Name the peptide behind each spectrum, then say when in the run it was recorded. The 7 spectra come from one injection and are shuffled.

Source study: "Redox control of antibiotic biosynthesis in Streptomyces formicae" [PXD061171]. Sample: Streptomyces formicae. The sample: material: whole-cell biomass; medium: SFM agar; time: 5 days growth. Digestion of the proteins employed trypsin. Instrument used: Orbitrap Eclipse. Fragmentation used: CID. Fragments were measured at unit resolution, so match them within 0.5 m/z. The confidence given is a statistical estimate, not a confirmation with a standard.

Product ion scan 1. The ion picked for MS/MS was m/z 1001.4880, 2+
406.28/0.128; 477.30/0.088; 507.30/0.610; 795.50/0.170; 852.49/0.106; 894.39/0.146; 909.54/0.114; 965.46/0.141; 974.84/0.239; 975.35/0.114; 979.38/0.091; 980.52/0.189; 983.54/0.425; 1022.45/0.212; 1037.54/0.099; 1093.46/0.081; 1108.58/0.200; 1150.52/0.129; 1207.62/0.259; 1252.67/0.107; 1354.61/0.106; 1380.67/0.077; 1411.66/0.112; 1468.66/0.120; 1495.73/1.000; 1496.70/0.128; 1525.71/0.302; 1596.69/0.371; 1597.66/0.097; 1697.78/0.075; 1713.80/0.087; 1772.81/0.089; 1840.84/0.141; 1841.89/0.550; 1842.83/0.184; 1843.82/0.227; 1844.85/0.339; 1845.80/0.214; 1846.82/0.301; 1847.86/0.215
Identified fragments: b1 (406.28), b2 (477.30), y5 (507.30), b6 (795.50), b7 (852.49), y10 (894.39), b8 (909.54), y11 (965.46), b9 (980.52), y12 (1022.45), b10 (1037.54), y13 (1093.46), b11 (1108.58), y14 (1150.52), y15 (1207.62), b13 (1252.67), y16 (1354.61), b15 (1380.67), y17 (1411.66), y18 (1468.66), b16 (1495.73), b16 M+1 (1496.70), y19 (1525.71), y20 (1596.69), y20 M+1 (1597.66), b18 (1713.80)
Peptide matches:
#1 [+304.2071]-TAGGGFGGAGAGSGADAFGGR (confidence 99%)
RT: 58.1 min

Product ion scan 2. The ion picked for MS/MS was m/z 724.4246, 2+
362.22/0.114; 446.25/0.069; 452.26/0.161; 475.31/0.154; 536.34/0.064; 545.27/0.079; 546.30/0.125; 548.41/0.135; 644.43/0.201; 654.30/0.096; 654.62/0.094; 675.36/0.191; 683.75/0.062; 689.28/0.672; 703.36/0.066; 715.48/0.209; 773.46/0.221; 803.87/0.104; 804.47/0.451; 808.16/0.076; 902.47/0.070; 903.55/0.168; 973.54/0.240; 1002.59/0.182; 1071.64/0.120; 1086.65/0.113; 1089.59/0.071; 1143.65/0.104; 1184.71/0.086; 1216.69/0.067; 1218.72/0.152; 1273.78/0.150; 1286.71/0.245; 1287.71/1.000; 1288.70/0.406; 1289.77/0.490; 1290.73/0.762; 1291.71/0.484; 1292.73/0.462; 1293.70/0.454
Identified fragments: b1 (362.22), y4 (446.25), b2 (475.31), y5 (545.27), b3 (546.30), y6 (644.43), b4 (675.36), p-H2O^2+ (715.48), y7 (773.46), b5 (804.47), y8 (902.47), b6 (903.55), y9 (973.54), b7 (1002.59), b8-H2O (1071.64), y10 (1086.65), b8 (1089.59), b9-H2O (1184.71), b10 (1273.78)
Peptide matches:
#1 [+304.2071]-GLAEEVVSIAR (confidence 99%)
RT: 80.6 min

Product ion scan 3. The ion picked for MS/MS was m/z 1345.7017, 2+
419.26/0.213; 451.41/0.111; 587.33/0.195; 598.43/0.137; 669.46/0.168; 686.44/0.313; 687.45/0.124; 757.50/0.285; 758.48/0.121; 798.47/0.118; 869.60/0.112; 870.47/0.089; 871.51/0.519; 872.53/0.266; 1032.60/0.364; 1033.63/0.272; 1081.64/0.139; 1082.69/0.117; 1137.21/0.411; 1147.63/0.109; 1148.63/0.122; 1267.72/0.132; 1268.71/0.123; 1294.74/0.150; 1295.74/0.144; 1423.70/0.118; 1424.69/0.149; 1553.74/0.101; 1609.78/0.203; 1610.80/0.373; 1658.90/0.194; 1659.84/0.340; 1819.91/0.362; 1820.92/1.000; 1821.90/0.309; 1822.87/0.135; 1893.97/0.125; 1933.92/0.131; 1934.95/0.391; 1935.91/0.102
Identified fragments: b1 (419.26), y1 (451.41), b3 (587.33), y2 (598.43), y3 (669.46), b4 (686.44), b4 M+1 (687.45), b5 (757.50), b5 M+1 (758.48), y4 (798.47), y5 (869.60), b6 (871.51), b6 M+1 (872.53), y6 (1032.60), y6 M+1 (1033.63), b8 (1081.64), b8 M+1 (1082.69), y7 (1147.63), b10 (1267.72), b10 M+1 (1268.71), y8 (1294.74), y8 M+1 (1295.74), y9 (1423.70), y11 (1609.78), b13 (1658.90), y13 (1819.91), y14 (1933.92)
Peptide matches:
#1 [+304.2071]-NPAVANPLGEEFDYAEAFK[+304.2071] (confidence 99%)
RT: 94.6 min

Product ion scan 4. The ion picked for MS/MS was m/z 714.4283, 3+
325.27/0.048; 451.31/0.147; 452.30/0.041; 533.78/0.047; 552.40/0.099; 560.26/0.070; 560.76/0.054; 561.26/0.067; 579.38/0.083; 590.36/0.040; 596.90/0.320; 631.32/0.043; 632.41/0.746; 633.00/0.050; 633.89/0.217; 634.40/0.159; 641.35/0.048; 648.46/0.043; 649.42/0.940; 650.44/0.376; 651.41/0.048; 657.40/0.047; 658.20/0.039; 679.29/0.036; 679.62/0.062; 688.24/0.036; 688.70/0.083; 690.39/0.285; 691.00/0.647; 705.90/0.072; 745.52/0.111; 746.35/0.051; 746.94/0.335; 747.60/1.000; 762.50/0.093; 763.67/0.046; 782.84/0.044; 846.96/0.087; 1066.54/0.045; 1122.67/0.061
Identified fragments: y3^2+ (325.27), y1 (451.31), y1 M+1 (452.30), y2 (552.40), b8^2+ (560.26), y3-NH3 (632.41), b9^2+ (633.89), y9^2+ (648.46), y3 (649.42), y3 M+1 (650.44), b4 (745.52), b4 M+1 (746.35), b11^2+ (746.94), y4 (762.50), y4 M+1 (763.67)
Peptide matches:
#1 [+304.2071]-VELVTTDGFLLPTK[+304.2071] (confidence 99%)
RT: 96.1 min

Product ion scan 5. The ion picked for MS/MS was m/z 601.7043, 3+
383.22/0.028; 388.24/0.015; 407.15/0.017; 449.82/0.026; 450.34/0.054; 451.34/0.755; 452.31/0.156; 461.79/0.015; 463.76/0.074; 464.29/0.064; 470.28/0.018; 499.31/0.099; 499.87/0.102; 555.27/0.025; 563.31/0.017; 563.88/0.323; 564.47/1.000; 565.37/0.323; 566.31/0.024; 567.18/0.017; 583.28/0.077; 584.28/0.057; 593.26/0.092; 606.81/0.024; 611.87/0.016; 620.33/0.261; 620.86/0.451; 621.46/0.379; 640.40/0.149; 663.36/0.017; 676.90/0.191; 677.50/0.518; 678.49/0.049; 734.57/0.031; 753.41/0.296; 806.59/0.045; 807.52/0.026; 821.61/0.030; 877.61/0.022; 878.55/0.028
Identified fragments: y1 (451.34), y1 M+1 (452.31), b6^2+ (463.76), b7^2+ (499.31), b8^2+ (563.88), y2 (564.47), y2 M+1 (565.37), b9^2+ (620.33), b10^2+ (676.90), y3 (677.50), y3 M+1 (678.49), y4 (806.59), y4 M+1 (807.52), y5 (877.61)
Peptide matches:
#1 [+304.2071]-HLSNGLAEILK[+304.2071] (confidence 99%)
RT: 77.9 min

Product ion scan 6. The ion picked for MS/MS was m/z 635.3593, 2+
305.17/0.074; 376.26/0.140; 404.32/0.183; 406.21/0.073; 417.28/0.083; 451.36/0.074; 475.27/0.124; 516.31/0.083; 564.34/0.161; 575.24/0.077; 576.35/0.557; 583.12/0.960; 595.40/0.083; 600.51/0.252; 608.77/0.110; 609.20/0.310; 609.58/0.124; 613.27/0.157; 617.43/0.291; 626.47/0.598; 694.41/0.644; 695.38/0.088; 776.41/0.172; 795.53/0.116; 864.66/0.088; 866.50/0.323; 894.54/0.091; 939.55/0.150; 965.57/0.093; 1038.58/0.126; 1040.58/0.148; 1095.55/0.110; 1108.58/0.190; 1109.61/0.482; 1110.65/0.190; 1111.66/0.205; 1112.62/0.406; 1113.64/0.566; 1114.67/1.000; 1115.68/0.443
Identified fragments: a1 (376.26), b1 (404.32), y5-H2O (575.24), b3 (576.35), p-H2O^2+ (626.47), y6 (694.41), y6 M+1 (695.38), b5 (776.41), y8 (866.50), b6 (939.55), b7 (1038.58), b8 (1095.55)
Peptide matches:
#1 [+304.2071]-VGDTVYVGR (confidence 99%)
RT: 55.5 min

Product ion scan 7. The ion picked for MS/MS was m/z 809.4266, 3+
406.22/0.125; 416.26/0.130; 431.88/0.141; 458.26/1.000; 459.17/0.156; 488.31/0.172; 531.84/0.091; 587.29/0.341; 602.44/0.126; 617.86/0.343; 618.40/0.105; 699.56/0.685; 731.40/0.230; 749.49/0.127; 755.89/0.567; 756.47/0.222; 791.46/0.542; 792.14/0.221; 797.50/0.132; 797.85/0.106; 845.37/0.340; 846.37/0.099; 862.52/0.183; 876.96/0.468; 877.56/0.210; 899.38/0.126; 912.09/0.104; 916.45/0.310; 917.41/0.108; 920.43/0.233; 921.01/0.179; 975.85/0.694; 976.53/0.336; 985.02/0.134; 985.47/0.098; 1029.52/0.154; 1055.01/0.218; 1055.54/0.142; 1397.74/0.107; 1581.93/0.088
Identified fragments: b1 (406.22), b5^2+ (431.88), y3 (458.26), y3 M+1 (459.17), b6^2+ (488.31), b7^2+ (531.84), y4 (587.29), b3 (602.44), b9^2+ (617.86), b10^2+ (699.56), y6 (731.40), b4 (749.49), b11^2+ (755.89), b12^2+ (791.46), y7 (845.37), y7 M+1 (846.37), b5 (862.52), b14^2+ (876.96), y8-NH3 (899.38), y8 (916.45), y8 M+1 (917.41), b15^2+ (920.43), b16^2+ (985.02), y9 (1029.52), b10 (1397.74), b12 (1581.93)
Peptide matches:
#1 [+304.2071]-TPVFLLSDGYLANGSEPWR (confidence 99%)
RT: 98.5 min